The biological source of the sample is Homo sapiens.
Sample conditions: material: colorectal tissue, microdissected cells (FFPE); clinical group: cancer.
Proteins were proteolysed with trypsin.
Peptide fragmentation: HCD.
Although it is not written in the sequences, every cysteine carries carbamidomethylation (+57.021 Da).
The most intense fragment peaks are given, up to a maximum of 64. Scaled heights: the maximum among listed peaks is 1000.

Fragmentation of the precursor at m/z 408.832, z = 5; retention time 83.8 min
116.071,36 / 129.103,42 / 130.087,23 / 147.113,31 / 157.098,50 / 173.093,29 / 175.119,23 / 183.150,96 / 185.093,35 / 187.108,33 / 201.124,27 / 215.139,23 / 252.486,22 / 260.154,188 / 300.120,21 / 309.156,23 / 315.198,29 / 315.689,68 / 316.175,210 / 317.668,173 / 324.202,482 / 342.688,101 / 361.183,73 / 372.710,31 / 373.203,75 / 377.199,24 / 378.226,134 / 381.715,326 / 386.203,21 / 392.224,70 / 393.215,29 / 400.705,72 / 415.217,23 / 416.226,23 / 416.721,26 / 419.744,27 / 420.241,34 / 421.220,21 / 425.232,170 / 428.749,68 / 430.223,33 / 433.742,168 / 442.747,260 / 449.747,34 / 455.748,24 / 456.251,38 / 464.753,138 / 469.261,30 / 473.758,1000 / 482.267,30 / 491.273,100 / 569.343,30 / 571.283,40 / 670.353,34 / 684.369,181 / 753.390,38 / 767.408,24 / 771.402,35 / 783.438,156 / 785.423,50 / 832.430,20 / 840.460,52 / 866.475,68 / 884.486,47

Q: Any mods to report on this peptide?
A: No, nothing to report.

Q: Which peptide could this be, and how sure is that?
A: IGRIEDVTPIPSDSTRRK, probability 0.99

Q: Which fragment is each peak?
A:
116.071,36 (unknown) / 129.103,42 (y1-H2O) / 130.087,23 (y1-NH3) / 147.113,31 (y1) / 157.098,50 (PS-CO internal) / 173.093,29 (unknown) / 175.119,23 (unknown) / 183.150,96 (unknown) / 185.093,35 (PS internal) / 187.108,33 (unknown) / 201.124,27 (VT internal) / 215.139,23 (unknown) / 252.486,22 (unknown) / 260.154,188 (unknown) / 300.120,21 (PSD internal) / 309.156,23 (unknown) / 315.198,29 (y5-H2O 2+) / 315.689,68 (y5-NH3 2+) / 316.175,210 (y8 3+) / 317.668,173 (unknown) / 324.202,482 (y5 2+) / 342.688,101 (b6 2+) / 361.183,73 (unknown) / 372.710,31 (y6-H2O 2+) / 373.203,75 (y6-NH3 2+) / 377.199,24 (unknown) / 378.226,134 (unknown) / 381.715,326 (y6 2+) / 386.203,21 (unknown) / 392.224,70 (b7 2+) / 393.215,29 (unknown) / 400.705,72 (unknown) / 415.217,23 (unknown) / 416.226,23 (y7-H2O 2+) / 416.721,26 (y7-NH3 2+) / 419.744,27 (unknown) / 420.241,34 (unknown) / 421.220,21 (unknown) / 425.232,170 (y7 2+) / 428.749,68 (unknown) / 430.223,33 (unknown) / 433.742,168 (b8-H2O 2+) / 442.747,260 (b8 2+) / 449.747,34 (unknown) / 455.748,24 (unknown) / 456.251,38 (unknown) / 464.753,138 (y8-H2O 2+) / 469.261,30 (unknown) / 473.758,1000 (y8 2+) / 482.267,30 (b9-H2O 2+) / 491.273,100 (b9 2+) / 569.343,30 (b5) / 571.283,40 (unknown) / 670.353,34 (unknown) / 684.369,181 (b6) / 753.390,38 (unknown) / 767.408,24 (unknown) / 771.402,35 (unknown) / 783.438,156 (b7) / 785.423,50 (unknown) / 832.430,20 (y7-NH3) / 840.460,52 (unknown) / 866.475,68 (b8-H2O) / 884.486,47 (b8)